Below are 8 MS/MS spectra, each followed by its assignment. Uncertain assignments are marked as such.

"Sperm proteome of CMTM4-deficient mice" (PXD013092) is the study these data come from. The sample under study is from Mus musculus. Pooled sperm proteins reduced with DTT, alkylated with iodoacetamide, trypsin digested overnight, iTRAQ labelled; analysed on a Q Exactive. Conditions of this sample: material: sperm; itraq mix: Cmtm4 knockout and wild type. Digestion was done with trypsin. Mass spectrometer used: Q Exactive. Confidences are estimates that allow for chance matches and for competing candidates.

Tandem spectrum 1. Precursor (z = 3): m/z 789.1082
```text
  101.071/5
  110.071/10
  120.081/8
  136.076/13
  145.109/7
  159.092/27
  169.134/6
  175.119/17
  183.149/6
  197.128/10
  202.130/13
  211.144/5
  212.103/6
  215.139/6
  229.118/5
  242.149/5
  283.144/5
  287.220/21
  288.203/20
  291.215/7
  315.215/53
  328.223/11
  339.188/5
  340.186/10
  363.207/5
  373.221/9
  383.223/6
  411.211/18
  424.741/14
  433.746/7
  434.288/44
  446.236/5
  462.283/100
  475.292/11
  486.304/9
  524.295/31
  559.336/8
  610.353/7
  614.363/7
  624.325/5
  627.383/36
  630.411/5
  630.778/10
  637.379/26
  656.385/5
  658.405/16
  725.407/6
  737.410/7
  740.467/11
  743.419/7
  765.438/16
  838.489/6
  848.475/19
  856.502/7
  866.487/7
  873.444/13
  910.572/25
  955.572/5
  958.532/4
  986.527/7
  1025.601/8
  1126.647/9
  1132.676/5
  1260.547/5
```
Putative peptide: (itraq4)-HEIIQTLQMTDGLIPLEIR via the M+1 peak
ID confidence: 0.99
What each peak is:
```text
  101.071/5 <Imm-Q>
  110.071/10 <Imm-H>
  120.081/8 <unknown>
  136.076/13 <unknown>
  145.109/7 <intact tag>
  159.092/27 <unknown>
  169.134/6 <unknown>
  175.119/17 <y1>
  183.149/6 <unknown>
  197.128/10 <unknown>
  202.130/13 <unknown>
  211.144/5 <unknown>
  212.103/6 <unknown>
  215.139/6 <unknown>
  229.118/5 <unknown>
  242.149/5 <unknown>
  283.144/5 <unknown>
  287.220/21 <unknown>
  288.203/20 <y2>
  291.215/7 <unknown>
  315.215/53 <unknown>
  328.223/11 <unknown>
  339.188/5 <unknown>
  340.186/10 <int(PLE)>
  363.207/5 <unknown>
  373.221/9 <unknown>
  383.223/6 <b5^2>
  411.211/18 <b2>
  424.741/14 <b6-H2O^2>
  433.746/7 <b6^2>
  434.288/44 <unknown>
  446.236/5 <unknown>
  462.283/100 <unknown>
  475.292/11 <unknown>
  486.304/9 <unknown>
  524.295/31 <b3>
  559.336/8 <unknown>
  610.353/7 <y5-NH3>
  614.363/7 <unknown>
  624.325/5 <unknown>
  627.383/36 <y5>
  630.411/5 <unknown>
  630.778/10 <unknown>
  637.379/26 <b4>
  656.385/5 <unknown>
  658.405/16 <unknown>
  725.407/6 <unknown>
  737.410/7 <unknown>
  740.467/11 <y6>
  743.419/7 <unknown>
  765.438/16 <b5>
  838.489/6 <a6>
  848.475/19 <b6-H2O>
  856.502/7 <unknown>
  866.487/7 <b6>
  873.444/13 <unknown>
  910.572/25 <y8>
  955.572/5 <unknown>
  958.532/4 <unknown>
  986.527/7 <unknown>
  1025.601/8 <y9>
  1126.647/9 <y10>
  1132.676/5 <unknown>
  1260.547/5 <unknown>
```

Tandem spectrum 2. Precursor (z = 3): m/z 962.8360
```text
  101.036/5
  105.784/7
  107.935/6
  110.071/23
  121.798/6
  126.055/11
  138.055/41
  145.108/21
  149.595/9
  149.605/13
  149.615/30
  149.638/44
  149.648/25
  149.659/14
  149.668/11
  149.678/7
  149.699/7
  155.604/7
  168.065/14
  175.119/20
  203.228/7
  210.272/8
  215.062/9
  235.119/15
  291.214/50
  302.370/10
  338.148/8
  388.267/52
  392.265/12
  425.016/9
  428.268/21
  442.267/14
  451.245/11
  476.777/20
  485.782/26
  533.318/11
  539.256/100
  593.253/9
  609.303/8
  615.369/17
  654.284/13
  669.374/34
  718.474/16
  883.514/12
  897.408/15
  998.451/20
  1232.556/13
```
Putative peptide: (itraq4)-K(itraq4)ESIHSIQGSIVSPHTAATN(deam)GGYSR
ID confidence: 0.90
What each peak is:
```text
  101.036/5 <unknown>
  105.784/7 <unknown>
  107.935/6 <unknown>
  110.071/23 <Imm-H>
  121.798/6 <unknown>
  126.055/11 <unknown>
  138.055/41 <unknown>
  145.108/21 <intact tag>
  149.595/9 <unknown>
  149.605/13 <unknown>
  149.615/30 <unknown>
  149.638/44 <unknown>
  149.648/25 <unknown>
  149.659/14 <unknown>
  149.668/11 <unknown>
  149.678/7 <unknown>
  149.699/7 <unknown>
  155.604/7 <unknown>
  168.065/14 <unknown>
  175.119/20 <y1>
  203.228/7 <unknown>
  210.272/8 <unknown>
  215.062/9 <unknown>
  235.119/15 <unknown>
  291.214/50 <unknown>
  302.370/10 <unknown>
  338.148/8 <unknown>
  388.267/52 <unknown>
  392.265/12 <unknown>
  425.016/9 <unknown>
  428.268/21 <unknown>
  442.267/14 <b5^2>
  451.245/11 <unknown>
  476.777/20 <b6-H2O^2>
  485.782/26 <b6^2>
  533.318/11 <b7-H2O^2>
  539.256/100 <y5>
  593.253/9 <unknown>
  609.303/8 <unknown>
  615.369/17 <b3-H2O>
  654.284/13 <y6>
  669.374/34 <b10-H2O^2>
  718.474/16 <unknown>
  883.514/12 <b5>
  897.408/15 <y9>
  998.451/20 <y10>
  1232.556/13 <y12>
```

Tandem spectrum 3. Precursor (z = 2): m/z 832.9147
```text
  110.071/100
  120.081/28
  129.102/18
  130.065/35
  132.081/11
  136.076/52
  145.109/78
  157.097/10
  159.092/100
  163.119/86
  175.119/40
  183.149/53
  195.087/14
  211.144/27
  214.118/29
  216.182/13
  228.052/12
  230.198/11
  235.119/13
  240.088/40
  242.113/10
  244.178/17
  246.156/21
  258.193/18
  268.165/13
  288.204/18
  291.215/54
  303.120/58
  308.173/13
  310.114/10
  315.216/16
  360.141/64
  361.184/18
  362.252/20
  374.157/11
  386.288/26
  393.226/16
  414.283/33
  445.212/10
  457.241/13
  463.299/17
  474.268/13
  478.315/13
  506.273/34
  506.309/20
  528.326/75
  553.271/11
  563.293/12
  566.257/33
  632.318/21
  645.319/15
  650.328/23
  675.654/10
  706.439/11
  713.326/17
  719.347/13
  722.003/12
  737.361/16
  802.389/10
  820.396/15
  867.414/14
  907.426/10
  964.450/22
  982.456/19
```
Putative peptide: (itraq4)-YEEFVQMMTAK(itraq4)
ID confidence: 0.60
What each peak is:
```text
  110.071/100 <unknown>
  120.081/28 <Imm-F>
  129.102/18 <unknown>
  130.065/35 <unknown>
  132.081/11 <unknown>
  136.076/52 <Imm-Y>
  145.109/78 <intact tag>
  157.097/10 <unknown>
  159.092/100 <unknown>
  163.119/86 <unknown>
  175.119/40 <unknown>
  183.149/53 <unknown>
  195.087/14 <unknown>
  211.144/27 <unknown>
  214.118/29 <unknown>
  216.182/13 <unknown>
  228.052/12 <unknown>
  230.198/11 <unknown>
  235.119/13 <unknown>
  240.088/40 <unknown>
  242.113/10 <unknown>
  244.178/17 <unknown>
  246.156/21 <unknown>
  258.193/18 <unknown>
  268.165/13 <unknown>
  288.204/18 <unknown>
  291.215/54 <y1>
  303.120/58 <unknown>
  308.173/13 <b1>
  310.114/10 <unknown>
  315.216/16 <unknown>
  360.141/64 <unknown>
  361.184/18 <unknown>
  362.252/20 <y2>
  374.157/11 <unknown>
  386.288/26 <unknown>
  393.226/16 <unknown>
  414.283/33 <unknown>
  445.212/10 <unknown>
  457.241/13 <unknown>
  463.299/17 <y3>
  474.268/13 <unknown>
  478.315/13 <unknown>
  506.273/34 <unknown>
  506.309/20 <unknown>
  528.326/75 <unknown>
  553.271/11 <unknown>
  563.293/12 <unknown>
  566.257/33 <b3>
  632.318/21 <unknown>
  645.319/15 <unknown>
  650.328/23 <unknown>
  675.654/10 <unknown>
  706.439/11 <unknown>
  713.326/17 <b4>
  719.347/13 <unknown>
  722.003/12 <unknown>
  737.361/16 <unknown>
  802.389/10 <unknown>
  820.396/15 <unknown>
  867.414/14 <unknown>
  907.426/10 <unknown>
  964.450/22 <unknown>
  982.456/19 <unknown>
```

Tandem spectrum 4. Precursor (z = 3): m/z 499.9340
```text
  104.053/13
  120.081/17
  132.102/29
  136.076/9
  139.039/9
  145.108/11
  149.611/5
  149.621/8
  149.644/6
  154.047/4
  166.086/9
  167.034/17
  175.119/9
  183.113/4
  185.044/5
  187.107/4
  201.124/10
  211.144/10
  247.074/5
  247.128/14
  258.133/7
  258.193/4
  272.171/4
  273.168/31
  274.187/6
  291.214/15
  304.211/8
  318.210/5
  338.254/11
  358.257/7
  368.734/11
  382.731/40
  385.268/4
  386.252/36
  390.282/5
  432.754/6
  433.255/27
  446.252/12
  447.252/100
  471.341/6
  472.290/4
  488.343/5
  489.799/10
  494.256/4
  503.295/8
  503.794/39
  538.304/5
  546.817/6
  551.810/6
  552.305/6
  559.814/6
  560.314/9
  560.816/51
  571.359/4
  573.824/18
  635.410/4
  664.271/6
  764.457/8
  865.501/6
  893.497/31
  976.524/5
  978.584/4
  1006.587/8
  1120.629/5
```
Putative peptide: (itraq4)-AK(itraq4)FEELNMDL
ID confidence: 0.99
What each peak is:
```text
  104.053/13 <Imm-M>
  120.081/17 <Imm-F>
  132.102/29 <y1>
  136.076/9 <unknown>
  139.039/9 <unknown>
  145.108/11 <intact tag>
  149.611/5 <unknown>
  149.621/8 <unknown>
  149.644/6 <unknown>
  154.047/4 <unknown>
  166.086/9 <unknown>
  167.034/17 <unknown>
  175.119/9 <unknown>
  183.113/4 <unknown>
  185.044/5 <unknown>
  187.107/4 <unknown>
  201.124/10 <unknown>
  211.144/10 <unknown>
  247.074/5 <int(MD)>
  247.128/14 <y2>
  258.133/7 <unknown>
  258.193/4 <unknown>
  272.171/4 <unknown>
  273.168/31 <unknown>
  274.187/6 <unknown>
  291.214/15 <unknown>
  304.211/8 <unknown>
  318.210/5 <b3^2>
  338.254/11 <unknown>
  358.257/7 <unknown>
  368.734/11 <unknown>
  382.731/40 <b4^2>
  385.268/4 <unknown>
  386.252/36 <unknown>
  390.282/5 <unknown>
  432.754/6 <unknown>
  433.255/27 <unknown>
  446.252/12 <unknown>
  447.252/100 <b5^2>
  471.341/6 <unknown>
  472.290/4 <unknown>
  488.343/5 <b2>
  489.799/10 <unknown>
  494.256/4 <parent-NH3^3>
  503.295/8 <unknown>
  503.794/39 <b6^2>
  538.304/5 <unknown>
  546.817/6 <unknown>
  551.810/6 <b7-H2O^2>
  552.305/6 <b7-NH3^2>
  559.814/6 <unknown>
  560.314/9 <unknown>
  560.816/51 <b7^2>
  571.359/4 <unknown>
  573.824/18 <unknown>
  635.410/4 <b3>
  664.271/6 <unknown>
  764.457/8 <b4>
  865.501/6 <a5>
  893.497/31 <b5>
  976.524/5 <unknown>
  978.584/4 <a6>
  1006.587/8 <b6>
  1120.629/5 <b7>
```

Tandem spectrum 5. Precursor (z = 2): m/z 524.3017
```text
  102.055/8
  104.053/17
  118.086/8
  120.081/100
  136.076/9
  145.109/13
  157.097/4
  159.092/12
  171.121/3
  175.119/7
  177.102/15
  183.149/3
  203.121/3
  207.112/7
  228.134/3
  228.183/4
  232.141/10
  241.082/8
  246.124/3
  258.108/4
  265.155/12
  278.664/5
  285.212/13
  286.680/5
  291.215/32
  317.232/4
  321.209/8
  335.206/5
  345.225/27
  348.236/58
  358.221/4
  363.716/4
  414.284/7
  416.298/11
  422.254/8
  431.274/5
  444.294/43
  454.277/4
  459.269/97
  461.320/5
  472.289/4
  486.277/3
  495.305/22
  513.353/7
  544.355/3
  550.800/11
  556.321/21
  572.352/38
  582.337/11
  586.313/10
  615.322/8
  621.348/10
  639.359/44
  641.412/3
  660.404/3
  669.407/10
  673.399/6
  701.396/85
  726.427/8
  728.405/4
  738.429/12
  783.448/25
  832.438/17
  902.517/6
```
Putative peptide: (itraq4)-SINPLGGFV
ID confidence: 0.99
What each peak is:
```text
  102.055/8 <unknown>
  104.053/17 <unknown>
  118.086/8 <y1>
  120.081/100 <Imm-F>
  136.076/9 <unknown>
  145.109/13 <intact tag>
  157.097/4 <unknown>
  159.092/12 <unknown>
  171.121/3 <unknown>
  175.119/7 <unknown>
  177.102/15 <unknown>
  183.149/3 <unknown>
  203.121/3 <unknown>
  207.112/7 <unknown>
  228.134/3 <int(LGG)>
  228.183/4 <unknown>
  232.141/10 <b1>
  241.082/8 <unknown>
  246.124/3 <unknown>
  258.108/4 <unknown>
  265.155/12 <y2>
  278.664/5 <unknown>
  285.212/13 <unknown>
  286.680/5 <unknown>
  291.215/32 <unknown>
  317.232/4 <a2>
  321.209/8 <unknown>
  335.206/5 <unknown>
  345.225/27 <b2>
  348.236/58 <unknown>
  358.221/4 <unknown>
  363.716/4 <unknown>
  414.284/7 <unknown>
  416.298/11 <unknown>
  422.254/8 <unknown>
  431.274/5 <a3>
  444.294/43 <unknown>
  454.277/4 <unknown>
  459.269/97 <b3>
  461.320/5 <unknown>
  472.289/4 <unknown>
  486.277/3 <unknown>
  495.305/22 <unknown>
  513.353/7 <unknown>
  544.355/3 <unknown>
  550.800/11 <unknown>
  556.321/21 <b4>
  572.352/38 <unknown>
  582.337/11 <unknown>
  586.313/10 <unknown>
  615.322/8 <unknown>
  621.348/10 <unknown>
  639.359/44 <unknown>
  641.412/3 <a5>
  660.404/3 <unknown>
  669.407/10 <b5>
  673.399/6 <unknown>
  701.396/85 <unknown>
  726.427/8 <b6>
  728.405/4 <unknown>
  738.429/12 <unknown>
  783.448/25 <b7>
  832.438/17 <unknown>
  902.517/6 <unknown>
```

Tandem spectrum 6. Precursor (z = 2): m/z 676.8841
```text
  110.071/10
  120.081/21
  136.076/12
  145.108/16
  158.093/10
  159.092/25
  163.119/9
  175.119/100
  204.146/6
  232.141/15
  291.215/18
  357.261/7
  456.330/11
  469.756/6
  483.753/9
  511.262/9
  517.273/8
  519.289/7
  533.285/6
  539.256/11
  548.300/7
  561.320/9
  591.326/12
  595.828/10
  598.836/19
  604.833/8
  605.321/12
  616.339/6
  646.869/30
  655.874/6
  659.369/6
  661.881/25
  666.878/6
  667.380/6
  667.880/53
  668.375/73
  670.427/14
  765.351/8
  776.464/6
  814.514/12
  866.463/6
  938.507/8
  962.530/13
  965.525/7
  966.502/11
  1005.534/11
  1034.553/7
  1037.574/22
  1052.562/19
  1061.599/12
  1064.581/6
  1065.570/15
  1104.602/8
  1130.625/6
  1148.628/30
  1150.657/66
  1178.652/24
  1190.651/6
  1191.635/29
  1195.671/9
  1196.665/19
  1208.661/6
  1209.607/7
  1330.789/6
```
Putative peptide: (itraq4)-SVGEVLQSVLR with a sodium ion in place of a proton (+21.982 Da) (unlocalised)
ID confidence: 0.90
What each peak is:
```text
  110.071/10 <unknown>
  120.081/21 <unknown>
  136.076/12 <unknown>
  145.108/16 <intact tag>
  158.093/10 <y1-NH3>
  159.092/25 <unknown>
  163.119/9 <unknown>
  175.119/100 <y1>
  204.146/6 <a1>
  232.141/15 <b1>
  291.215/18 <unknown>
  357.261/7 <unknown>
  456.330/11 <unknown>
  469.756/6 <unknown>
  483.753/9 <unknown>
  511.262/9 <a4>
  517.273/8 <unknown>
  519.289/7 <unknown>
  533.285/6 <unknown>
  539.256/11 <b4>
  548.300/7 <unknown>
  561.320/9 <y10^2>
  591.326/12 <unknown>
  595.828/10 <unknown>
  598.836/19 <unknown>
  604.833/8 <unknown>
  605.321/12 <unknown>
  616.339/6 <unknown>
  646.869/30 <unknown>
  655.874/6 <unknown>
  659.369/6 <unknown>
  661.881/25 <unknown>
  666.878/6 <unknown>
  667.380/6 <unknown>
  667.880/53 <parent-H2O^2>
  668.375/73 <parent-NH3^2>
  670.427/14 <unknown>
  765.351/8 <unknown>
  776.464/6 <unknown>
  814.514/12 <y7>
  866.463/6 <unknown>
  938.507/8 <a8>
  962.530/13 <unknown>
  965.525/7 <unknown>
  966.502/11 <b8>
  1005.534/11 <y9-NH3>
  1034.553/7 <unknown>
  1037.574/22 <a9>
  1052.562/19 <unknown>
  1061.599/12 <unknown>
  1064.581/6 <unknown>
  1065.570/15 <b9>
  1104.602/8 <y10-NH3>
  1130.625/6 <unknown>
  1148.628/30 <unknown>
  1150.657/66 <a10>
  1178.652/24 <b10>
  1190.651/6 <unknown>
  1191.635/29 <unknown>
  1195.671/9 <unknown>
  1196.665/19 <unknown>
  1208.661/6 <unknown>
  1209.607/7 <unknown>
  1330.789/6 <unknown>
```

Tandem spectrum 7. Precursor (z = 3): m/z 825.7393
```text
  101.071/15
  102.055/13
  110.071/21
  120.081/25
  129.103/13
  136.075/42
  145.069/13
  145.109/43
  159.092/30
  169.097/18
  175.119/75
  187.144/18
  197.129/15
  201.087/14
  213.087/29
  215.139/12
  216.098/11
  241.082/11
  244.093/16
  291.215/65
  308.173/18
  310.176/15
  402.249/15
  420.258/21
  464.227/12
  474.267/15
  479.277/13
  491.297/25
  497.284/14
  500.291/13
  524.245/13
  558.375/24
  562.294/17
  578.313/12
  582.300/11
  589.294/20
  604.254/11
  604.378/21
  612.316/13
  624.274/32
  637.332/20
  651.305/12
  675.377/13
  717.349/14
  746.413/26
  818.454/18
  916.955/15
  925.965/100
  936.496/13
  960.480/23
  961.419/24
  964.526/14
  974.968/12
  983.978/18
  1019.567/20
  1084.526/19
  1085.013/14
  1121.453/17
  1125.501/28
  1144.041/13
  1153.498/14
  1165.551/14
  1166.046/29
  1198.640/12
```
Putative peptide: (itraq4)-LSEDQEDC(cam)ILYSSWLAEK(itraq4) via the M+1 peak
ID confidence: 0.99
What each peak is:
```text
  101.071/15 <Imm-Q>
  102.055/13 <Imm-E>
  110.071/21 <unknown>
  120.081/25 <unknown>
  129.103/13 <unknown>
  136.075/42 <Imm-Y>
  145.069/13 <unknown>
  145.109/43 <intact tag>
  159.092/30 <Imm-W>
  169.097/18 <unknown>
  175.119/75 <unknown>
  187.144/18 <unknown>
  197.129/15 <unknown>
  201.087/14 <unknown>
  213.087/29 <unknown>
  215.139/12 <unknown>
  216.098/11 <unknown>
  241.082/11 <unknown>
  244.093/16 <unknown>
  291.215/65 <y1>
  308.173/18 <unknown>
  310.176/15 <unknown>
  402.249/15 <y2-H2O>
  420.258/21 <y2>
  464.227/12 <unknown>
  474.267/15 <b3>
  479.277/13 <unknown>
  491.297/25 <y3>
  497.284/14 <unknown>
  500.291/13 <unknown>
  524.245/13 <unknown>
  558.375/24 <unknown>
  562.294/17 <unknown>
  578.313/12 <unknown>
  582.300/11 <unknown>
  589.294/20 <b4>
  604.254/11 <unknown>
  604.378/21 <y4>
  612.316/13 <unknown>
  624.274/32 <unknown>
  637.332/20 <unknown>
  651.305/12 <unknown>
  675.377/13 <unknown>
  717.349/14 <b5>
  746.413/26 <unknown>
  818.454/18 <unknown>
  916.955/15 <unknown>
  925.965/100 <unknown>
  936.496/13 <unknown>
  960.480/23 <unknown>
  961.419/24 <b7>
  964.526/14 <y7>
  974.968/12 <unknown>
  983.978/18 <unknown>
  1019.567/20 <unknown>
  1084.526/19 <unknown>
  1085.013/14 <unknown>
  1121.453/17 <b8>
  1125.501/28 <unknown>
  1144.041/13 <unknown>
  1153.498/14 <unknown>
  1165.551/14 <unknown>
  1166.046/29 <unknown>
  1198.640/12 <unknown>
```

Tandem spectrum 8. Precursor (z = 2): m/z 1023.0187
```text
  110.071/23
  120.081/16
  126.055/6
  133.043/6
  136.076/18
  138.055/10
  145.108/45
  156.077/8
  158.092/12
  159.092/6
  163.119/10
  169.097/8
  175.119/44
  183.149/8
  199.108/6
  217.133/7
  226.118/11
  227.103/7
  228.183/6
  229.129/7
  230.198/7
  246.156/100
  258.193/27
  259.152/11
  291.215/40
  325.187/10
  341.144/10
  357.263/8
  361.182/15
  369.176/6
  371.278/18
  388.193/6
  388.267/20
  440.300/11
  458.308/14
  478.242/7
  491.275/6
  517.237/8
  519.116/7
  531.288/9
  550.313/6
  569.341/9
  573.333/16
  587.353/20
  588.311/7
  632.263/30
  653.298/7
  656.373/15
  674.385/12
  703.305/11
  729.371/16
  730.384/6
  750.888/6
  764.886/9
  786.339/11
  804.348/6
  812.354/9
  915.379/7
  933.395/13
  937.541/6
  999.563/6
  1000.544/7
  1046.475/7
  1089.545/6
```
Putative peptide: (itraq4)-NEEDATELVGLAQAVN(deam)AR
ID confidence: 0.99
What each peak is:
```text
  110.071/23 <unknown>
  120.081/16 <unknown>
  126.055/6 <unknown>
  133.043/6 <unknown>
  136.076/18 <unknown>
  138.055/10 <unknown>
  145.108/45 <intact tag>
  156.077/8 <unknown>
  158.092/12 <y1-NH3>
  159.092/6 <unknown>
  163.119/10 <unknown>
  169.097/8 <unknown>
  175.119/44 <y1>
  183.149/8 <unknown>
  199.108/6 <unknown>
  217.133/7 <unknown>
  226.118/11 <unknown>
  227.103/7 <unknown>
  228.183/6 <unknown>
  229.129/7 <y2-NH3>
  230.198/7 <unknown>
  246.156/100 <y2>
  258.193/27 <unknown>
  259.152/11 <b1>
  291.215/40 <unknown>
  325.187/10 <unknown>
  341.144/10 <unknown>
  357.263/8 <unknown>
  361.182/15 <y3>
  369.176/6 <unknown>
  371.278/18 <unknown>
  388.193/6 <b2>
  388.267/20 <unknown>
  440.300/11 <unknown>
  458.308/14 <unknown>
  478.242/7 <unknown>
  491.275/6 <unknown>
  517.237/8 <b3>
  519.116/7 <unknown>
  531.288/9 <y5>
  550.313/6 <unknown>
  569.341/9 <unknown>
  573.333/16 <unknown>
  587.353/20 <unknown>
  588.311/7 <unknown>
  632.263/30 <b4>
  653.298/7 <unknown>
  656.373/15 <unknown>
  674.385/12 <unknown>
  703.305/11 <b5>
  729.371/16 <unknown>
  730.384/6 <y7>
  750.888/6 <unknown>
  764.886/9 <unknown>
  786.339/11 <b6-H2O>
  804.348/6 <b6>
  812.354/9 <unknown>
  915.379/7 <b7-H2O>
  933.395/13 <b7>
  937.541/6 <unknown>
  999.563/6 <y10>
  1000.544/7 <unknown>
  1046.475/7 <b8>
  1089.545/6 <unknown>
```